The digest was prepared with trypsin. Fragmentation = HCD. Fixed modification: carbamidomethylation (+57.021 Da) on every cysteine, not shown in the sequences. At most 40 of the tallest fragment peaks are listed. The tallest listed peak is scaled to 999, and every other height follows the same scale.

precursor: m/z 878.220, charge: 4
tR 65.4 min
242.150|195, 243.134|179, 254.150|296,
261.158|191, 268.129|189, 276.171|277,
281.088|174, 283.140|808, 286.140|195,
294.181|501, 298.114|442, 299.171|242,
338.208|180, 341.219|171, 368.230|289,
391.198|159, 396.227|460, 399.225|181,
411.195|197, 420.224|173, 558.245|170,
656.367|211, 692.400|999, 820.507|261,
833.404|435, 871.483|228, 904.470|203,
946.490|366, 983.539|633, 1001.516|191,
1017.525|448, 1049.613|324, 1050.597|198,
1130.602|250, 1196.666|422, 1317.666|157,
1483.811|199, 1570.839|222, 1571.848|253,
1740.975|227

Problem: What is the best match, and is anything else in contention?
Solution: FKDLEEAIALNNSVPQGLSSSIFTQKPSTIFK [secure]

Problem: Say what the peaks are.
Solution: 692.400 y6, 283.140 PQG internal, 983.539 y18^2+, 294.181 y2, 396.227 PQGL internal, 1017.525 b9, 833.404 b7, 1196.666 y10, 946.490 b8, 1049.613 y9, 276.171 b2, 820.507 y7, 1571.848 y14 M+1, 1130.602 b10, 299.171 ALN internal, 1740.975 y16, 1570.839 y14, 1483.811 y13, 286.140 PST internal, 261.158 IF internal, 1001.516 b28^3+, 268.129 PST-H2O internal, 399.225 PSTI internal, 243.134 LE internal, 391.198 b3

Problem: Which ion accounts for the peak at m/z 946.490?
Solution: m/z 946.490 is assigned as b8, that is, the first 8 residues (FKDLEEAI), charge 1+.

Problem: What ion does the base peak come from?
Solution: mz=692.400; ion=y6; description=the last 6 residues (PSTIFK), charge 1+

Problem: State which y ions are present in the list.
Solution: y2, y6, y7, y9, y10, y13, y14, y16 and y18.

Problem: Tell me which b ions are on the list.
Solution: b2, b3, b7, b8, b9, b10 and b28.